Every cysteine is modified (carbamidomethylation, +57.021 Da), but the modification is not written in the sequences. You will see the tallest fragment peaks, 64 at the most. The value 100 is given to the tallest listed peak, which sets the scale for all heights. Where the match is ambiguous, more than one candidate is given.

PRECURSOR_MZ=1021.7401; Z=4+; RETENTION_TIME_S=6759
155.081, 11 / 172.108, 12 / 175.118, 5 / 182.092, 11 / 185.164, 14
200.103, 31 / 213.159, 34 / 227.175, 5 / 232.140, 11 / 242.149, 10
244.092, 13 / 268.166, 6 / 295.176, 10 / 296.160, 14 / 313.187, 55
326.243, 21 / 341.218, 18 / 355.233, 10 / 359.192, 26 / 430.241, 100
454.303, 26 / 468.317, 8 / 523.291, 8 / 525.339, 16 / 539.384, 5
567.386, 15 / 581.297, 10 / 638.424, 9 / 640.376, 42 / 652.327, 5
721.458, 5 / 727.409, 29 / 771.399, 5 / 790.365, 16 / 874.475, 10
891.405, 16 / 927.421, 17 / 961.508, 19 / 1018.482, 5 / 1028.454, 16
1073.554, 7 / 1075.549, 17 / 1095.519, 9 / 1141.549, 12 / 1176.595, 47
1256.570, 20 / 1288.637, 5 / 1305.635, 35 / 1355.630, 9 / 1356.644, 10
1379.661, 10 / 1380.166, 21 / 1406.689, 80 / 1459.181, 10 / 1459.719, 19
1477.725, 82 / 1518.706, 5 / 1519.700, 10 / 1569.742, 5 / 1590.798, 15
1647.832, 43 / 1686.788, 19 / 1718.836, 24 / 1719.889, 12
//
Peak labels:
* 359.19 = y3 +PDK
* 927.42 = y9
* 1028.45 = y10 +T
* 1141.55 = y11 +L
* 1256.57 = y12 +D
* 1355.63 = y13 +V
* 1518.71 = y14 +Y
* 1686.79 = y16 +PA
* 1379.66 = y26^2
* 200.10 = b2 +QA
* 313.19 = b3 +I
* 182.09 = b2-H2O
* 295.18 = b3-H2O
* 296.16 = b3-NH3
* 523.29 = b5-H2O
* 581.30 = b6-NH3
* 652.33 = b7-NH3
* 1569.74 = b30-H2O^2
* 172.11 = a2
* 244.09 = int DGA
* 268.17 = int PIG
* 1356.64 = y13 isotope
* 1380.17 = y26^2 isotope
* 1519.70 = y14 isotope
Top candidate: QAIIDGAMFGYGTPIGTHFAPHNPAYVDLTGTSAHDPDK as its M+1 isotope - 75% / QAIIDGAMFGYGTPIGTHFAPHN[Deamidated]PAYVDLTGTSAHDPDK - 15%
The 1 Da shift has two readings: isotope or deamidation.
Protein's organism: Ruegeria pomeroyi; Measured neutral mass: 4082.931 Da (M+1 peak)

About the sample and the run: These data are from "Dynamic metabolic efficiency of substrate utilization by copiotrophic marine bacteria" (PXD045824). The study covers Alteromonas macleodii and Ruegeria pomeroyi DSS-3. The sample: strain: DSS-3; material: cells; medium: acetate. The enzyme used for digestion was trypsin. Data acquired on Orbitrap Fusion.